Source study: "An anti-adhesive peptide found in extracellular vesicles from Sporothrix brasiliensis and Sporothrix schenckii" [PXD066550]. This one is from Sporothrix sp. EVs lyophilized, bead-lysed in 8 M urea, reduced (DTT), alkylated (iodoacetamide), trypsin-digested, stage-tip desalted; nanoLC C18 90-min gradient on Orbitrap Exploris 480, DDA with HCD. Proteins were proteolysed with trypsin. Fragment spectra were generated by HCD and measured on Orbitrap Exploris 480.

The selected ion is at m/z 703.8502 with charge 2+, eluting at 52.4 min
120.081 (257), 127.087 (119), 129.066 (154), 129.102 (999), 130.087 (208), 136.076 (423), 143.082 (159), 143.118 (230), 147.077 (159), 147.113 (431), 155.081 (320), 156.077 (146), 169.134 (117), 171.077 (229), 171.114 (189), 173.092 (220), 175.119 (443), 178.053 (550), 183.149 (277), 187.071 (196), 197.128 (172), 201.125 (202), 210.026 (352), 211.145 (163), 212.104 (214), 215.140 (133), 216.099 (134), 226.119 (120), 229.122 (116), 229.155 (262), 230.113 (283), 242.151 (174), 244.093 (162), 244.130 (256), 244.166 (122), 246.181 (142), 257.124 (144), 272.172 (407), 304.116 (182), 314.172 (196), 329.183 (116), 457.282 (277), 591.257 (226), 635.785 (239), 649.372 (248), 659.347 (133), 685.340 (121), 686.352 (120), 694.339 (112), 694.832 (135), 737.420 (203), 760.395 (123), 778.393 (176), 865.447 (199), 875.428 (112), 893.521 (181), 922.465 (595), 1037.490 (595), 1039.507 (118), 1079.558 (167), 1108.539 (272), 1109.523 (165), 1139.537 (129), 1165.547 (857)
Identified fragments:
175.119	y1
272.172	y2
649.372	y5
865.447	y7
922.465	y8
1037.490	y9
1108.539	y10
1165.547	y11
129.066	b2
242.151	b3
760.395	y6-H2O
244.093	GAD internal
136.076	immonium Y
Putative IDs:
  AGIGADGSETYLPR (confident)
Elemental formula: C60H95N17O22
Calculated mass: 1405.6838 Da
Mass error: +1.5 ppm
Intensity explained: 30%
Cleavages seen: 9 of 13
Observed mass: 1405.686 Da
Order not fixed by the main ion series: A1-G2, S8-E9, T10-L12